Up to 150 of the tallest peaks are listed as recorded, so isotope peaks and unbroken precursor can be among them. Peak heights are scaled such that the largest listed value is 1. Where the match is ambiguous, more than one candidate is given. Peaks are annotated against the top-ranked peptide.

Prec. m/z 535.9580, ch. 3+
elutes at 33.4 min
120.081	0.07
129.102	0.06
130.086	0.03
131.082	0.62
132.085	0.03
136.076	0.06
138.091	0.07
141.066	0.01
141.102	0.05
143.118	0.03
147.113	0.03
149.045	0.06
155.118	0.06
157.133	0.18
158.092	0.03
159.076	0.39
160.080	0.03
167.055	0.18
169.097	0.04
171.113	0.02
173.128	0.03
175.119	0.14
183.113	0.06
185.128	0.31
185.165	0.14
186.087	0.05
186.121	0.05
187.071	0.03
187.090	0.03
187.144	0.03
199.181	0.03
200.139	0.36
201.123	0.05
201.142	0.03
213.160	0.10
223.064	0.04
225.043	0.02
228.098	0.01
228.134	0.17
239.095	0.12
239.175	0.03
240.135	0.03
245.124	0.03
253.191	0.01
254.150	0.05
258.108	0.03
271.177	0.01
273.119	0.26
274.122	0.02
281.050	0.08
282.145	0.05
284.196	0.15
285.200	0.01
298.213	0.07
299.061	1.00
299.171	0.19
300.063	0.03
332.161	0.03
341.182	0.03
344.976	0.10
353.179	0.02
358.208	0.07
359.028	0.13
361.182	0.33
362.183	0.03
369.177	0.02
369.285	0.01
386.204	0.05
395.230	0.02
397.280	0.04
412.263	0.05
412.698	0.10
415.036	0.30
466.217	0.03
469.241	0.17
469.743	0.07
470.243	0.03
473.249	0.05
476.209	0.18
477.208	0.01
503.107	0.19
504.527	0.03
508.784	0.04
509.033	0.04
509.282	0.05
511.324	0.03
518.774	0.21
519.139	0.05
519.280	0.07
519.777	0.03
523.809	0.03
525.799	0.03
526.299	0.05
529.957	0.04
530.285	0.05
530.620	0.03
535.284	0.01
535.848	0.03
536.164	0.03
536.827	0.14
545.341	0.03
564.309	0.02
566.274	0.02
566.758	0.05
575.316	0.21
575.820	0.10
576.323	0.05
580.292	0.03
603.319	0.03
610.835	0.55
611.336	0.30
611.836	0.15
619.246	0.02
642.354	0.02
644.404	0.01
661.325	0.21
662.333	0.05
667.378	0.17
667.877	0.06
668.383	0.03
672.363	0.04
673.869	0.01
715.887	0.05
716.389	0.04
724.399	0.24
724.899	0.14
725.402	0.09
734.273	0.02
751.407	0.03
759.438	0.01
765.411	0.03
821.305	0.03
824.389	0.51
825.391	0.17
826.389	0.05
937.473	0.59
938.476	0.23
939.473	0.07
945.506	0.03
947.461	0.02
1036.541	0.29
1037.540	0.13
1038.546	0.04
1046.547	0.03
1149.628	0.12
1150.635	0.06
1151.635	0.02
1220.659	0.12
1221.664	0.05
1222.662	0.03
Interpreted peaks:
a2+ 131.08
a2+ isotope 132.09
Y immonium 136.08
b2-H2O+ 141.07
int(IA-CO) 157.13
y1-NH3+ 158.09
b2+ 159.08
b2+ isotope 160.08
y1+ 175.12
int(IA) 185.13
int(LV-CO) 185.17
int(AN) 186.09
int(GE) 187.07
int(NI-CO) 200.14
int(NI-CO) isotope 201.14
int(LV) 213.16
int(NI) 228.13
a3+ 245.12
b3+ 273.12
b3+ isotope 274.12
int(ALV) 284.20
int(ALV) isotope 285.20
int(IAL) 298.21
int(ANI) 299.17
a4+ 358.21
y3+ 361.18
y3+ isotope 362.18
b4-NH3+ 369.18
b4+ 386.20
int(IALV) 397.28
y6++ 412.70
y7++ 469.24
y7++ isotope 469.74
y7++ 2nd isotope 470.24
y4+ 476.21
y4+ isotope 477.21
y8++ 518.77
y8++ isotope 519.28
y8++ 2nd isotope 519.78
parent-H2O+++ 529.96
parent-NH3+++ 530.29
parent-NH3+++ isotope 530.62
y9++ 575.32
y9++ isotope 575.82
y9++ 2nd isotope 576.32
y10++ 610.84
y10++ isotope 611.34
y10++ 2nd isotope 611.84
y5+ 661.33
y5+ isotope 662.33
y11++ 667.38
y11++ isotope 667.88
y11++ 2nd isotope 668.38
y12-NH3++ 715.89
y12-NH3++ isotope 716.39
y12++ 724.40
y12++ isotope 724.90
y12++ 2nd isotope 725.40
y13-NH3++ 751.41
y6+ 824.39
y6+ isotope 825.39
y6+ 2nd isotope 826.39
y7+ 937.47
y7+ isotope 938.48
y7+ 2nd isotope 939.47
y8+ 1036.54
y8+ isotope 1037.54
y8+ 2nd isotope 1038.55
y9+ 1149.63
y9+ isotope 1150.64
y9+ 2nd isotope 1151.64
y10+ 1220.66
y10+ isotope 1221.66
y10+ 2nd isotope 1222.66
Rank 1: SANIALVLYK[Carbamidomethyl]DGER
Confidence: fairly confident
Formula: C70H116N20O23; Error: -0.0 ppm; Intensity explained: 69%; Bonds covered: 11 of 13

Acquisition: Digestion of the proteins employed trypsin. Method used for fragmentation: HCD.